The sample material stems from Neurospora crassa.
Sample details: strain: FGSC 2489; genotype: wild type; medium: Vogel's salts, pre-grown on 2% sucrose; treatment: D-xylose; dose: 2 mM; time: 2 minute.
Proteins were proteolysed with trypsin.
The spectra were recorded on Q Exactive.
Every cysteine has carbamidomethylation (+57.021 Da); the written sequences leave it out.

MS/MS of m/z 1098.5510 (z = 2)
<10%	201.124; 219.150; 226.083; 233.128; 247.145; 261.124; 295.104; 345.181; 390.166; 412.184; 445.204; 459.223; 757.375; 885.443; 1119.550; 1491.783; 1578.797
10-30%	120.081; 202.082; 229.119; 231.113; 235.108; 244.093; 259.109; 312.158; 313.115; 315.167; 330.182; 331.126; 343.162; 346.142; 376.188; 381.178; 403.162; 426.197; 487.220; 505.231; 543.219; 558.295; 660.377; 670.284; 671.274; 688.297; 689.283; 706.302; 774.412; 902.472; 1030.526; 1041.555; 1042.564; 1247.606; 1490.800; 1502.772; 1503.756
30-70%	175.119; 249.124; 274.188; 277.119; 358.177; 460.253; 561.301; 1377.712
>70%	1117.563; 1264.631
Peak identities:
* 1264.63 = y11
* 1117.56 = y10
* 1377.71 = y12
* 277.12 = b2
* 561.30 = y5
* 274.19 = y2
* 249.12 = a2
* 175.12 = y1
* 460.25 = y4
* 358.18 = b3-H2O
* 120.08 = immonium F
* 229.12 = internal VE
* 902.47 = y8
* 774.41 = y7
* 313.12 = internal ENS-H2O
* 688.30 = b6-H2O
* 376.19 = b3
* 1030.53 = y9
* 259.11 = b2-H2O
* 343.16 = internal VEN
* 1490.80 = y13
* 331.13 = internal ENS
* 235.11 = internal FS
* 244.09 = internal EN
* 315.17 = internal NSI
* 487.22 = b4-H2O
* 706.30 = b6
* 505.23 = b4
* 689.28 = b6-NH3
* 202.08 = internal NS
* 1247.61 = y11-NH3
* 247.15 = internal FV
* 226.08 = internal EN-H2O
* 219.15 = internal FV-CO
* 201.12 = internal SI
* 885.44 = y8-NH3
Peptide: EFVENSIIFSQQNVTGEVR
Confidence: confident, 99%
Next best: none
Modified residues: none
Formula: C96H150N26O33
Theoretical neutral mass: 2195.0859 Da
Error: +0.7 ppm
Matched intensity: 74%
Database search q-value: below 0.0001
Protein: Argininosuccinate synthase (arg-1, V5IPG7)
Protein's organism: Neurospora crassa
Neutral mass: 2195.087 Da
Order not fixed by the main ion series: E1-F2, N5-S6, N13-V14, G16-E17